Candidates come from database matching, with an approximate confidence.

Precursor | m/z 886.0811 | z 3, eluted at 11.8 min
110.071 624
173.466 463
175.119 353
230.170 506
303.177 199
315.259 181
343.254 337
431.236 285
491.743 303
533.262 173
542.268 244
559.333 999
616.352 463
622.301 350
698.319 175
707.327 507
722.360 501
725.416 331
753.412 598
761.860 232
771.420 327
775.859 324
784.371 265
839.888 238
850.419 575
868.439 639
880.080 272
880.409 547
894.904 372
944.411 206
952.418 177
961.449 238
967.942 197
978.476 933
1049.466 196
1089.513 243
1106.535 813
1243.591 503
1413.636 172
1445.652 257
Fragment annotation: y1 +R = 175.119; y2 +Q = 303.177; y3 +Q = 431.236; y5 +YQ = 722.360; y6 +Q = 850.419; y7 +Q = 978.476; y8 +Q = 1106.535; y9 +H = 1243.591; y9(2+) = 622.301; y11 +SD = 1445.652; y14(2+) +NTQ = 894.904; y15(2+) +N(deam) = 952.418; b1 +(tmt)-I = 343.254; b3 +TD = 559.333; b4 +G = 616.352; b5 +H = 753.412; b6 +N(deam) = 868.439; b7(2+) +N = 491.743; b8(2+) +T = 542.268; b11 +QSD = 1413.636; b11(2+) = 707.327; b12(2+) +H = 775.859; b13(2+) +Q = 839.888; b15(2+) +QQ = 967.942; b16(2+) +Y = 1049.466; y7-17 = 961.449; y8-17 = 1089.513; b8-18(2+) = 533.262; b11-18(2+) = 698.319; a1 = 315.259; a5 = 725.416; parent-18(3+) = 880.080; parent-17(3+) = 880.409; immonium H = 110.071; intact tag = 230.170
ID: (tmt)-ITDGHN(deam)NTQSDHQQQYQQQR
Assignment confidence: near certain
Formula: C105[13C]4H167N36[15N]O41
Theoretical neutral mass: 2655.2225 Da
Mass error: -0.4 ppm
Share of listed intensity explained: 90%
Backbone bonds with an ion: 17 of 19
Protein match: F-box domain-containing protein (CTHT_0006740, G0RYH8)
Position in protein: 88-107
Species: Chaetomium thermophilum
Neutral mass: 2655.221 Da

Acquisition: In terms of species, the sample is from Thermochaetoides thermophila. Experimental condition: strain: CGMCC 3.17990; material: mycelium; medium: CCM medium; time: 3 days growth; temperature: 30, 50 and 55 °C mixed in one TMT set; fraction: 4. The sample was digested using trypsin. Instrument: Q Exactive Plus (fragmentation by HCD).